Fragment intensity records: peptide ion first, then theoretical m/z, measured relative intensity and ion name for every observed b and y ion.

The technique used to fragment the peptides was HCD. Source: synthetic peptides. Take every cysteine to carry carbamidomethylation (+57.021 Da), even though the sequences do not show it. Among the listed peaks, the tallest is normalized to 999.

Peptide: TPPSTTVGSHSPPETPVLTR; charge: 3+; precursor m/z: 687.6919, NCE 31
• (175.119, 60) "y1"
• (199.108, 400) "b2"
• (276.167, 20) "y2"
• (293.190, 30) "y5 2+"
• (296.160, 40) "b3"
• (383.193, 30) "b4"
• (389.251, 40) "y3"
• (456.761, 130) "y8 2+"
• (483.238, 20) "b10 2+"
• (484.240, 30) "b5"
• (488.319, 10) "y4"
• (505.287, 929) "y9 2+"
• (526.754, 40) "b11 2+"
• (548.803, 30) "y10 2+"
• (585.372, 210) "y5"
• (617.333, 30) "y11 2+"
• (660.849, 20) "y12 2+"
• (684.356, 10) "b7"
• (686.420, 140) "y6"
• (689.360, 50) "y13 2+"
• (738.894, 40) "y14 2+"
• (789.418, 70) "y15 2+"
• (815.462, 60) "y7"
• (828.410, 20) "b9"
• (839.942, 80) "y16 2+"
• (883.458, 130) "y17 2+"
• (912.515, 320) "y8"
• (931.984, 999) "y18 2+"
• (980.510, 30) "y19 2+"
• (1009.568, 749) "y9"
• (1052.501, 60) "b11"
• (1096.600, 250) "y10"
• (1233.659, 70) "y11"
• (1320.691, 30) "y12"
• (1377.712, 80) "y13"

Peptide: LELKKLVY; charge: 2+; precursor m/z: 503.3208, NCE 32
• (182.081, 939) "y1"
• (243.134, 999) "b2"
• (281.150, 190) "y2"
• (325.715, 20) "y5 2+"
• (356.218, 80) "b3"
• (363.250, 40) "b6 2+"
• (382.257, 310) "y6 2+"
• (412.784, 210) "b7 2+"
• (446.779, 220) "y7 2+"
• (484.313, 40) "b4"
• (522.329, 280) "y4"
• (612.408, 240) "b5"
• (650.424, 340) "y5"
• (725.492, 350) "b6"
• (763.508, 569) "y6"
• (824.560, 310) "b7"
• (892.550, 200) "y7"

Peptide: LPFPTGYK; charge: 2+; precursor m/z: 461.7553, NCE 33
• (147.113, 110) "y1"
• (211.144, 100) "b2"
• (283.153, 70) "y5 2+"
• (310.176, 250) "y2"
• (356.687, 20) "y6 2+"
• (358.213, 10) "b3"
• (367.198, 90) "y3"
• (405.213, 230) "y7 2+"
• (468.245, 90) "y4"
• (565.298, 999) "y5"
• (712.366, 320) "y6"
• (809.419, 160) "y7"

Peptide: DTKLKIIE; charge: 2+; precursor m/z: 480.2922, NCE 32
• (148.060, 494) "y1"
• (217.082, 999) "b2"
• (261.145, 273) "y2"
• (345.177, 53) "b3"
• (350.224, 126) "b6 2+"
• (372.255, 158) "y6 2+"
• (406.766, 147) "b7 2+"
• (422.779, 305) "y7 2+"
• (458.261, 273) "b4"
• (502.324, 137) "y4"
• (586.356, 179) "b5"
• (615.408, 358) "y5"
• (699.440, 494) "b6"
• (812.524, 179) "b7"

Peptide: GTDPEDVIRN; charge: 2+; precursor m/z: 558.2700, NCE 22
• (133.061, 50) "y1"
• (159.076, 60) "b2"
• (274.103, 90) "b3"
• (289.162, 110) "y2"
• (371.156, 10) "b4"
• (402.246, 90) "y3"
• (421.722, 999) "y7 2+"
• (479.235, 410) "y8 2+"
• (492.243, 50) "b9 2+"
• (500.199, 20) "b5"
• (501.314, 40) "y4"
• (615.226, 20) "b6"
• (616.341, 50) "y5"
• (714.294, 30) "b7"
• (745.384, 20) "y6"
• (827.378, 30) "b8"
• (842.437, 220) "y7"
• (957.464, 60) "y8"
• (983.479, 20) "b9"

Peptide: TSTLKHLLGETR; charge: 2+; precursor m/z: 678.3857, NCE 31
• (175.119, 380) "y1"
• (189.087, 50) "b2"
• (276.167, 350) "y2"
• (290.135, 90) "b3"
• (403.219, 70) "b4"
• (413.233, 110) "y7 2+"
• (462.231, 150) "y4"
• (477.280, 140) "y8 2+"
• (533.822, 70) "y9 2+"
• (575.315, 250) "y5"
• (584.346, 110) "y10 2+"
• (627.862, 100) "y11 2+"
• (688.399, 330) "y6"
• (781.457, 50) "b7"
• (825.458, 999) "y7"
• (953.553, 290) "y8"
• (1080.605, 90) "b10"
• (1167.684, 60) "y10"

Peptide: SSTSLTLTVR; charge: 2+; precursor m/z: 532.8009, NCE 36
• (175.071, 130) "b2"
• (175.119, 140) "y1"
• (274.187, 60) "y2"
• (375.235, 190) "y3"
• (488.319, 310) "y4"
• (589.367, 999) "y5"
• (702.451, 420) "y6"
• (789.483, 599) "y7"
• (890.531, 270) "y8"
• (977.563, 20) "y9"

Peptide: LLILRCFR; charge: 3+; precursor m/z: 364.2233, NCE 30
• (175.119, 70) "y1"
• (227.175, 90) "b2"
• (319.663, 30) "y4 2+"
• (322.187, 20) "y2"
• (376.205, 130) "y5 2+"
• (432.747, 999) "y6 2+"
• (482.218, 60) "y3"
• (489.289, 859) "y7 2+"

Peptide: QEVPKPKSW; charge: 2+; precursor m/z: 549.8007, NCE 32
• (205.097, 170) "y1"
• (258.108, 509) "b2"
• (292.129, 250) "y2"
• (357.177, 240) "b3"
• (371.716, 350) "y6 2+"
• (420.224, 40) "y3"
• (421.250, 110) "y7 2+"
• (447.756, 60) "b8 2+"
• (517.277, 909) "y4"
• (645.372, 130) "y5"
• (679.377, 10) "b6"
• (742.425, 999) "y6"
• (807.472, 20) "b7"
• (841.493, 270) "y7"
• (894.504, 20) "b8"
• (970.536, 40) "y8"